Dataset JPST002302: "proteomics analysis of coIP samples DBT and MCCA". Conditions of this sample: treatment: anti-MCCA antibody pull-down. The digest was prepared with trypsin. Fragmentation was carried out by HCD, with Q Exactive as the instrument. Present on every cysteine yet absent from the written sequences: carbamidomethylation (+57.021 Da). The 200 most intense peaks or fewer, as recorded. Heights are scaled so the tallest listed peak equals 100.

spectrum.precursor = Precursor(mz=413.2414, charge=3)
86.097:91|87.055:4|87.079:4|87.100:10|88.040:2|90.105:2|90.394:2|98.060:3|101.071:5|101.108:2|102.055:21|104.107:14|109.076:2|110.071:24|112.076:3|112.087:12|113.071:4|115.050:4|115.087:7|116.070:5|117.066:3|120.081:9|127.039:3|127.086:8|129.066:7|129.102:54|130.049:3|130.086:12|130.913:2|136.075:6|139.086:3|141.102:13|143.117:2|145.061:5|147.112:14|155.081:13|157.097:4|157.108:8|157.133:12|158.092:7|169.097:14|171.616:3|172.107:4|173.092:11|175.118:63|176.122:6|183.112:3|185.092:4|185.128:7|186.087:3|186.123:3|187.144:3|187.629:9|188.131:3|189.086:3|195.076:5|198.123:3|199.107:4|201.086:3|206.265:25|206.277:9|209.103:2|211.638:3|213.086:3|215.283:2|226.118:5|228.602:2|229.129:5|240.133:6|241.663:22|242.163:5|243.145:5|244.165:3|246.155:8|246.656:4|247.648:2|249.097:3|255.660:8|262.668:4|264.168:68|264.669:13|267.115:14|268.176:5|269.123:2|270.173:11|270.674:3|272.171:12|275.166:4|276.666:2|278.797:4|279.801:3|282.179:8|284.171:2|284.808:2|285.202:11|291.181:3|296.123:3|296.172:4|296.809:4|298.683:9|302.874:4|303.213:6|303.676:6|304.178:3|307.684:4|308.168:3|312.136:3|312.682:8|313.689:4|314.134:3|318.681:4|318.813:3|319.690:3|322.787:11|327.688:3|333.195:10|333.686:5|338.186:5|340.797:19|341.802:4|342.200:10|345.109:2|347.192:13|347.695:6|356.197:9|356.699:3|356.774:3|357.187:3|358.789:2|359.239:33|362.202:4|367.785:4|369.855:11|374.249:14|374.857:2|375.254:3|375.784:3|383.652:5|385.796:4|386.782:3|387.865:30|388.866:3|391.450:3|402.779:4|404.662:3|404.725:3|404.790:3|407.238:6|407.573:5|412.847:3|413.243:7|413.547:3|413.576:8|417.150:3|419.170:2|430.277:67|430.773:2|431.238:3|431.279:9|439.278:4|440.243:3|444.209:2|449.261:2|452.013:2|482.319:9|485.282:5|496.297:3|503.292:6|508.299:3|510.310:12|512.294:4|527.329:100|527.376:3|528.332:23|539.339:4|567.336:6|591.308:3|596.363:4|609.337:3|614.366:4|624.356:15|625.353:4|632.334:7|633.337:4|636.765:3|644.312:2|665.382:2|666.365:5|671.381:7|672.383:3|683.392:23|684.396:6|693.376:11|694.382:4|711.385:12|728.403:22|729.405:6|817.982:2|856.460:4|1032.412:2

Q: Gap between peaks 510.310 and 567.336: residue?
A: gap=57.026; residue=glycine (G); residue mass=57.021

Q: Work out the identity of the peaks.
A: 86.097 [L/I immonium]; 87.055 [int. GG-CO]; 87.100 [L/I immonium isotope]; 101.071 [int. GA-CO]; 101.108 [K immonium]; 112.087 [R-NH3 immonium]; 115.050 [int. GG]; 117.066 [int. GS-CO]; 127.086 [int. PG-CO]; 129.066 [int. GA]; 141.102 [int. PA-CO]; 145.061 [int. GS]; 155.081 [int. PG]; 157.097 [int. SP-CO]; 157.108 [y1-H2O]; 157.133 [int. AL-CO]; 158.092 [y1-NH3]; 169.097 [int. PA]; 175.118 [y1]; 176.122 [y1 isotope]; 185.092 [int. SP]; 185.128 [int. AL]; 186.087 [int. GAG]; 226.118 [int. PGA]; 229.129 [y2-NH3]; 246.155 [y2]; 255.660 [b5 2+]; 264.168 [y5 2+]; 264.669 [y5 2+ isotope]; 268.176 [b2-NH3]; 275.166 [b6-H2O 2+]; 282.179 [int. PAL]; 284.171 [b6 2+]; 285.202 [b2]; 303.676 [b7-H2O 2+]; 304.178 [b7-H2O 2+ isotope]; 307.684 [y6 2+]; 312.682 [b7 2+]; 347.192 [b8-H2O 2+]; 347.695 [b8-H2O 2+ isotope]; 356.197 [b8 2+]; 356.699 [b8 2+ isotope]; 359.239 [y3]; 404.725 [b9 2+]; 407.238 [parent-H2O 3+]; 407.573 [parent-H2O 3+ isotope]; 413.243 [parent 3+]; 413.576 [parent 3+ isotope]; 430.277 [y4]; 431.238 [b10-H2O 2+]; 431.279 [y4 isotope]; 439.278 [b4]; 440.243 [b10 2+]; 482.319 [a5]; 510.310 [b5]; 527.329 [y5]; 528.332 [y5 isotope]; 539.339 [a6]; 567.336 [b6]; 596.363 [a7]; 614.366 [y6]; 624.356 [b7]; 671.381 [y7]; 672.383 [y7 isotope]; 683.392 [a8]; 684.396 [a8 isotope]; 693.376 [b8-H2O]; 694.382 [b8-H2O isotope]; 711.385 [b8]; 728.403 [y8]; 729.405 [y8 isotope]; 856.460 [y10]

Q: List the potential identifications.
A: RKPGAGGSPALAR, 99%

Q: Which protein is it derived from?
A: MAP7 domain-containing protein 1 (Map7d1, A2AJI0), residues 394 to 406.

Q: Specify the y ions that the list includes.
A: y1, y2, y3, y4, y5, y6, y7, y8 and y10.

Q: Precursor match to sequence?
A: Computed m/z 413.2423, giving -2.2 ppm error.